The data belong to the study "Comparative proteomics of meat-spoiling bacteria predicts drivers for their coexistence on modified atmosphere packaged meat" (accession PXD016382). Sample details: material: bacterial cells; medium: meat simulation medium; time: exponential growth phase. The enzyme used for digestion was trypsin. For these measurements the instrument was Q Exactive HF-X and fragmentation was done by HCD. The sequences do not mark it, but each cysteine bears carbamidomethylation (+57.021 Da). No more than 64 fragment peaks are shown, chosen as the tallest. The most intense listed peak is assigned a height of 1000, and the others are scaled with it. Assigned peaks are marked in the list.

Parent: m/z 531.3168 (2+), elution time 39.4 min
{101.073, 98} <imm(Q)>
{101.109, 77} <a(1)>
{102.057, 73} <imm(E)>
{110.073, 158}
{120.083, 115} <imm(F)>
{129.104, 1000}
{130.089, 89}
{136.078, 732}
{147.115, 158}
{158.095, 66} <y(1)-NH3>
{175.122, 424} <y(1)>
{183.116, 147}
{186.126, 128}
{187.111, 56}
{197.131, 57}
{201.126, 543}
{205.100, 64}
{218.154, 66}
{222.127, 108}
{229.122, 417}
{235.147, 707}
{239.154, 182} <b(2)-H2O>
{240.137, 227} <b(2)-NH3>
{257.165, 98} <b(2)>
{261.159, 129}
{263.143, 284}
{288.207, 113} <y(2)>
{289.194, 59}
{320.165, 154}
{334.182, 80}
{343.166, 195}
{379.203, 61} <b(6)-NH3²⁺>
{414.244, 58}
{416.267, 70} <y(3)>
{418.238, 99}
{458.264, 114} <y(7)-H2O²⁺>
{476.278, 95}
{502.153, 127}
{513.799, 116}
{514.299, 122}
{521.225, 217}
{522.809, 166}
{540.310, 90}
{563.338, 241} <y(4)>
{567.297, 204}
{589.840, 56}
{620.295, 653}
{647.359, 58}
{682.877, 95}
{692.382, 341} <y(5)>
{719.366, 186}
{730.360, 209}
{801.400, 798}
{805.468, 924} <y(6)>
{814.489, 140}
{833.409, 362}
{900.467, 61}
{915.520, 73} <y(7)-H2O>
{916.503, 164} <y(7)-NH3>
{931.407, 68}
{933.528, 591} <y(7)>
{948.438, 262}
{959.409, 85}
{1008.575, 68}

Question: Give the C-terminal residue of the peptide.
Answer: Arginine (R).

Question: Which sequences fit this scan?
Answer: {"KQLEFQLR": 0.99}

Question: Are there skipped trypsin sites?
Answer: The count is 1, after K1.

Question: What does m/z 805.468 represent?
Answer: Ion: y(6). m/z: 805.468. Corresponds to the last 6 residues (LEFQLR), charge 1+.